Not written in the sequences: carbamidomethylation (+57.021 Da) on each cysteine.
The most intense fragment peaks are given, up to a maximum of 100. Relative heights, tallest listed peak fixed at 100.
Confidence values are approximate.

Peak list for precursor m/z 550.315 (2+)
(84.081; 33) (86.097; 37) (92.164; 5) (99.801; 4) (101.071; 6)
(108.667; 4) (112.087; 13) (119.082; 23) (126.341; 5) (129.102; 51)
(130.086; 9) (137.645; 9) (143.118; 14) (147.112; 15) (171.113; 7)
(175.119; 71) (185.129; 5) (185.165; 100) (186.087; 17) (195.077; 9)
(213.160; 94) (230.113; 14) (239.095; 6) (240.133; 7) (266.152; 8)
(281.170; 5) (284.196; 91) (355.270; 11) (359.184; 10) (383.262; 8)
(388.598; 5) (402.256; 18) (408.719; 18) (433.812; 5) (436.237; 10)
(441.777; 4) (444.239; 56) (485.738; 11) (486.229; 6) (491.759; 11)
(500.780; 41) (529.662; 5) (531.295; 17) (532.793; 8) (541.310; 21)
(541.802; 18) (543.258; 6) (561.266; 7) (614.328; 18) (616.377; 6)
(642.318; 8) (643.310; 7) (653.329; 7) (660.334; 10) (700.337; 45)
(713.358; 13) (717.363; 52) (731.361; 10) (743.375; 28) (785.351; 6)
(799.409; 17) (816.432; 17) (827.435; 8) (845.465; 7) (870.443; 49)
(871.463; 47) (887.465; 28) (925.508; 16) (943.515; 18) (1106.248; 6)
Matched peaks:
86.097  imm(L/I)
112.087  imm(R-NH3)
143.118  internal-AV-CO
171.113  internal-AV
175.119  y1
185.129  internal-LA
185.165  a2
213.160  b2
284.196  b3
355.270  a4
359.184  y6²⁺
383.262  b4
402.256  y3
408.719  y7²⁺
444.239  y8²⁺
486.229  internal-EEAR
500.780  y9²⁺
531.295  y4
541.310  precursor-H2O²⁺
541.802  precursor-NH3²⁺
643.310  y5-NH3
660.334  y5
700.337  y6-NH3
717.363  y6
799.409  y7-NH3
816.432  y7
870.443  y8-NH3
887.465  y8
925.508  b9
Suggested sequence: VLAVGEEARR
Chance of being right: 0.99
Calculated monoisotopic mass: 1098.6146 Da | Bond coverage: 8 of 9 | Species: Bacillus atrophaeus

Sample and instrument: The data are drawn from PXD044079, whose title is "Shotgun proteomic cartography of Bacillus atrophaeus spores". Organism: Bacillus atrophaeus ATCC 9372. Conditions of this sample: strain: ATCC 9372; material: spores; extract: SDS-PAGE single band, trypsin digest. The digest was prepared with trypsin. Note that the instrument was Q Exactive HF.